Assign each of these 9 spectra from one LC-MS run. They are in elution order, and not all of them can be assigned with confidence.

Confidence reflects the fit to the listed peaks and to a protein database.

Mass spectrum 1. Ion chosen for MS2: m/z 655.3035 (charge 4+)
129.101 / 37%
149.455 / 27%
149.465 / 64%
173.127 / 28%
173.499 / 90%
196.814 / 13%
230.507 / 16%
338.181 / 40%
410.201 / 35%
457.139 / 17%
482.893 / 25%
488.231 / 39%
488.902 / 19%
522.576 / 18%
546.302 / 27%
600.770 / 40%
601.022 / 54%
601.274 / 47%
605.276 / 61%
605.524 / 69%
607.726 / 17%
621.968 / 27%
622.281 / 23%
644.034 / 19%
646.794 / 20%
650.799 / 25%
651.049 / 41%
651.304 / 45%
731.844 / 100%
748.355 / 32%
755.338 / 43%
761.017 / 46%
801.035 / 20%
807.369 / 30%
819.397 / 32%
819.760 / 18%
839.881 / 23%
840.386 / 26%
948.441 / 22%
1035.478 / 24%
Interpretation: SLHTNSN[Deamidated]GKSEPQTTSEASDKENR
Probability correct: 80%
Also possible: SLHTN[Deamidated]SNGKSEPQTTSEASDKENR, probability 10%
Protein match: Crystallin beta-gamma domain containing 1 (Crybg1, A0A0G2JG52); Residues: 1148-1171
Fragment matches under the best match:
mz,ion
731.84,y13++
605.52,y22++++ M+1
605.28,y22++++
761.02,y21+++
651.30,p-NH3++++ M+1
755.34,b7
651.05,p-NH3++++
338.18,b3
488.23,y13+++
410.20,y7++
748.36,y6
819.40,y7
173.13,a2
621.97,y17+++
546.30,y4
840.39,y15++ M+1
650.80,p-H2O++++
1035.48,y9
839.88,y15++
948.44,y8

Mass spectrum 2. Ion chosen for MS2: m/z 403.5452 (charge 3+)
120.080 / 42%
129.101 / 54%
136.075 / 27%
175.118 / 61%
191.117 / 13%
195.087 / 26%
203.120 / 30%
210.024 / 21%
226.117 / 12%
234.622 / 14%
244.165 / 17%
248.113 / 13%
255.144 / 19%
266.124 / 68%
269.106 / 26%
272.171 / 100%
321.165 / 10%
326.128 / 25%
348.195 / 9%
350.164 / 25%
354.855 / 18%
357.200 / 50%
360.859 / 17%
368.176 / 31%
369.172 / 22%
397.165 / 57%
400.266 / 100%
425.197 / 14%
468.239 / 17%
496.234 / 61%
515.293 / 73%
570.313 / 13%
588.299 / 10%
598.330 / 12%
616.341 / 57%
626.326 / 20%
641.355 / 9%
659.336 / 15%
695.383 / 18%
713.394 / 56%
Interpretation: AGHMVPTDKPR
Probability correct: 99%
Also possible: nothing close
Elemental formula: C51H85N17O15S; Intensity explained: 73%; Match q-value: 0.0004; Protein match: Lysosomal protective protein (Ctsa, P16675); Residues: 449-459; Specificity: one end was not made by the enzyme
Fragment matches:
mz,ion
272.17,y2
400.27,y3
515.29,y4
266.12,b3
175.12,y1
496.23,b5
397.17,b4
616.34,y5
713.39,y6
357.20,y6++
368.18,int HMV
269.11,int HM
195.09,int GH
326.13,int GHM
369.17,a4
255.14,y2-NH3
695.38,y6-H2O
360.86,y9+++
468.24,a5
425.20,int GHMV
248.11,b3-H2O
598.33,y5-H2O
348.20,y6-H2O++

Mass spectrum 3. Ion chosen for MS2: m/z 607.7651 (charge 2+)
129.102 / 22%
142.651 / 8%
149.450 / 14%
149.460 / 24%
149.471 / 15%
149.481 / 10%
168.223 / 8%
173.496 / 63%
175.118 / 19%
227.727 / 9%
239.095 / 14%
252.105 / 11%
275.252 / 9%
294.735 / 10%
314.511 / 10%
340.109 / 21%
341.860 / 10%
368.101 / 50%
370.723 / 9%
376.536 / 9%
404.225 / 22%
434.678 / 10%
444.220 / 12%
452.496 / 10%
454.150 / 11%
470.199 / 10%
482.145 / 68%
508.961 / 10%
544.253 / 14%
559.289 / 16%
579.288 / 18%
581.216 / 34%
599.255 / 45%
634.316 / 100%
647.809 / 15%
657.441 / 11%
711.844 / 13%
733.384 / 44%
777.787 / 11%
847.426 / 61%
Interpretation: C[Pyro-carbamidomethyl]SHNVTETQR
Probability correct: 70%
Also possible: nothing close
Fragment matches:
mz,ion
634.32,y5
482.15,b4
847.43,y7
368.10,b3
599.26,p-NH3++
733.38,y6
581.22,b5
404.23,y3
340.11,a3
175.12,y1
454.15,a4

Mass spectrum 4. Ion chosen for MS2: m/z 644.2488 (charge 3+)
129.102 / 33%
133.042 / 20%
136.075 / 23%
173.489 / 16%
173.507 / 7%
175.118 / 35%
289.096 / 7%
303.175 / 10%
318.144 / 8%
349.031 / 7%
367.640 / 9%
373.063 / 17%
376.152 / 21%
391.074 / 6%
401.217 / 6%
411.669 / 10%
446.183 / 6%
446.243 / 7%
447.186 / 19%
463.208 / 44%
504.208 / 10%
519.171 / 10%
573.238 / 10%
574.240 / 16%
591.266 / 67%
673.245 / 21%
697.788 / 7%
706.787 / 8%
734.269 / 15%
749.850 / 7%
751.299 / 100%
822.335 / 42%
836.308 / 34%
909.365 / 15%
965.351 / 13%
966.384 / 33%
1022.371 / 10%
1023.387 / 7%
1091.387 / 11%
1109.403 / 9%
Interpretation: C[Pyro-carbamidomethyl]SC[Carbamidomethyl]KPGYEGSAC[Carbamidomethyl]QC[Carbamidomethyl]QR
Probability correct: 75%
Also possible: nothing close
Fragment matches:
mz,ion
751.30,y5
591.27,y4
463.21,y3
822.34,y6
175.12,y1
836.31,b7
966.38,y8
136.08,immonium Y
376.15,y5++
673.25,b6
133.04,immonium C(cam)
447.19,int PGYE
373.06,b3-H2O
574.24,y4-NH3
909.37,y7
734.27,y5-NH3
965.35,b8
1091.39,b10-H2O
303.18,y2
504.21,int PGYEG
411.67,y6++
1022.37,b9
519.17,b4
367.64,y5-NH3++
1109.40,b10
706.79,y12++
318.14,int PGY
697.79,y12-H2O++
446.24,int KPGY
289.10,int C[Carbamidomethyl]Q
391.07,b3
446.18,y3-NH3

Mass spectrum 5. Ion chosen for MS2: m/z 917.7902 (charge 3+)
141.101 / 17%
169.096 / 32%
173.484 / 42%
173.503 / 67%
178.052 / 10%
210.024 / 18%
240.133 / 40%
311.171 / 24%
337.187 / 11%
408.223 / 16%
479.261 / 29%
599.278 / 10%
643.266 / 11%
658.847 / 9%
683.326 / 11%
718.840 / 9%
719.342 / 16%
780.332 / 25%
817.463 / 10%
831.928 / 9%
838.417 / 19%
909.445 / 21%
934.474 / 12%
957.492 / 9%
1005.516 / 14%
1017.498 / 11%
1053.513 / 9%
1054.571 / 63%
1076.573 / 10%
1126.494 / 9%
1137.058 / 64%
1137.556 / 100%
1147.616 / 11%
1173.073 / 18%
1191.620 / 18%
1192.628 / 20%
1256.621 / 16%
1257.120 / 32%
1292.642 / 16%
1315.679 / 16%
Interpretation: APAPAAPAAAEPQAEAPAAAASSEQSVAVK with a sodium ion in place of a proton (+21.982 Da) (unlocalised)
Probability correct: 40%
Also possible: nothing close
Fragment matches:
mz,ion
1137.56,y24++ M+1
1137.06,y24++
240.13,b3
1257.12,y27++ M+1
169.10,b2
479.26,b6
311.17,int APAA
141.10,a2
1315.68,y14
1256.62,y27++
408.22,b5
1005.52,y10
934.47,y9
337.19,b4
1017.50,y21++
1147.62,y12
1076.57,y11

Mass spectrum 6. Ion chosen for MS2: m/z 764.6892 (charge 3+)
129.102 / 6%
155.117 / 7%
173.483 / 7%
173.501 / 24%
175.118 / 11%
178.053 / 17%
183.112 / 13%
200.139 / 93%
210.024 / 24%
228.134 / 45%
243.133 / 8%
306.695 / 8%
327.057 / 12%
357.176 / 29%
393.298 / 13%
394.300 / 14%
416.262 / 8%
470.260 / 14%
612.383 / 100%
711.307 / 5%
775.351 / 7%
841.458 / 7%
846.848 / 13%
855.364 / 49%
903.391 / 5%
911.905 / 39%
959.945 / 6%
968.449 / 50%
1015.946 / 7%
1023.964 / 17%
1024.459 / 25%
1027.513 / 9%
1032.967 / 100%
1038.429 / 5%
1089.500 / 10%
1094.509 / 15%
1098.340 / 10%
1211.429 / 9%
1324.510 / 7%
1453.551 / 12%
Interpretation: NIELIC[Carbamidomethyl]QENEGENDPVLQR, carrying a sodium ion in place of a proton (+21.982 Da) at an undetermined site
Probability correct: 90%
Also possible: nothing close
Protein match: Microtubule-associated protein RP/EB family member 1 (Mapre1, Q61166); Residues: 223-241
Fragment matches:
mz,ion
1032.97,y17++
612.38,y5
200.14,a2
968.45,y16++
855.36,y14++
228.13,b2
911.91,y15++
357.18,b3
1024.46,y17-NH3++
1023.96,y17-H2O++
470.26,b4
846.85,y14-NH3++
175.12,y1
1089.50,y18++
1027.51,y9
416.26,y3
243.13,int IE
306.70,y5++
775.35,y13++
841.46,y7
959.95,y16-NH3++
903.39,y15-NH3++
711.31,y12++

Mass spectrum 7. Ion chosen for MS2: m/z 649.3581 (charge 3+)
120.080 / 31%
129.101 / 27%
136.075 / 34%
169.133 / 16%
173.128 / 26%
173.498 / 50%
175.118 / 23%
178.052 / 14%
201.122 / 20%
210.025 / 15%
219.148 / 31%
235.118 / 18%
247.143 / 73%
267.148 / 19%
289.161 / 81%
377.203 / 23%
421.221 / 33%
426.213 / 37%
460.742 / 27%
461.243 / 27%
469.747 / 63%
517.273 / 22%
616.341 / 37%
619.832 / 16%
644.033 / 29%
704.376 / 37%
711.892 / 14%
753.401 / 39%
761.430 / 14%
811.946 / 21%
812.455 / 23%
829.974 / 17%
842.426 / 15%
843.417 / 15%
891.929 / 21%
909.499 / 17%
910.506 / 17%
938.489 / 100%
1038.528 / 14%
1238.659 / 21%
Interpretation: unassigned

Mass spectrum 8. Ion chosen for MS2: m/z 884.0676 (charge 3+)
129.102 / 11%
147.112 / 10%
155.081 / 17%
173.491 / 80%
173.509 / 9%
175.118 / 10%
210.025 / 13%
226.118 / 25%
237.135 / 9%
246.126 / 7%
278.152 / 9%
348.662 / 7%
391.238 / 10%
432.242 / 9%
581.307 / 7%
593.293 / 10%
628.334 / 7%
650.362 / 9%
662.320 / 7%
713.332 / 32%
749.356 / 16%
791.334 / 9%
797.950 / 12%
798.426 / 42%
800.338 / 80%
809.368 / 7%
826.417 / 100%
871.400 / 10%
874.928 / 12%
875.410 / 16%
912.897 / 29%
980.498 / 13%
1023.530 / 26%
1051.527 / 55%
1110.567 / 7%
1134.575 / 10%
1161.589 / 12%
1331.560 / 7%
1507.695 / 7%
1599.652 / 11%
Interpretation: RQENQGLPGAPGN[Deamidated]SEQDFMSDLMK
Probability correct: 70%
Also possible: RQENQGLPGAPGNSEQ[Deamidated]DFMSDLMK, probability 20%
These differ only in where the modification sits.
Protein match: Amyloid beta A4 precursor protein-binding family B member 1-interacting protein (Apbb1ip, Q8R5A3); Residues: 637-660
Fragment matches under the best match:
mz,ion
826.42,b7
800.34,y14++
1051.53,b10
798.43,a7
713.33,b6
912.90,y17++
1023.53,a10
226.12,int PGA
155.08,int PG
980.50,b9
1599.65,y14
129.10,y1-H2O
147.11,y1
593.29,y5
871.40,y7
391.24,y3
791.33,y14-H2O++
278.15,y2
348.66,b6-NH3++

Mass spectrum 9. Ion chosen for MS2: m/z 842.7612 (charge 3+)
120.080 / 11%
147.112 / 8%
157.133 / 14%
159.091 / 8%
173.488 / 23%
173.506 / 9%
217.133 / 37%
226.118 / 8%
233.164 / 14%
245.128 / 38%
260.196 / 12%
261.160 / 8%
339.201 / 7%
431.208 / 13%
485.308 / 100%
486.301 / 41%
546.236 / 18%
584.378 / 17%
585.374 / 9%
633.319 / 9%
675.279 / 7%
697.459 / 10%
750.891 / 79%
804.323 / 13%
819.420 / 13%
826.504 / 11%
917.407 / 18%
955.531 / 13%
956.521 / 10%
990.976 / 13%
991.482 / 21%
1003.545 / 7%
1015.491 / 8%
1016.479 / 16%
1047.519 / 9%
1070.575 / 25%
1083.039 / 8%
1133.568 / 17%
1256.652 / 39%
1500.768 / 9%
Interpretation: FLTALAQDGVINEEALSVTELDR and a sodium ion in place of a proton (+21.982 Da), position not fixed by the fragments
Probability correct: 40%
Also possible: nothing close
Fragment matches:
mz,ion
991.48,y18++ M+1
1133.57,y21++
233.16,a2
819.42,y7
990.98,y18++
120.08,immonium F
1047.52,y19++
633.32,y5
261.16,b2
1083.04,y20++
1003.55,y9

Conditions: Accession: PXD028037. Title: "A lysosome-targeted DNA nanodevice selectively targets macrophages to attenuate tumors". This sample is of Mus musculus origin. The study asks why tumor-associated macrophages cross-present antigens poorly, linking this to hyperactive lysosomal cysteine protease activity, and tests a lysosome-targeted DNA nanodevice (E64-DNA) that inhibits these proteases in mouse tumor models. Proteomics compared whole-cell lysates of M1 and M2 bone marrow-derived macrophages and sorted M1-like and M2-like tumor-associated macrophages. The sample was digested using trypsin. Fragmentation by HCD; spectra measured on Orbitrap Fusion Lumos.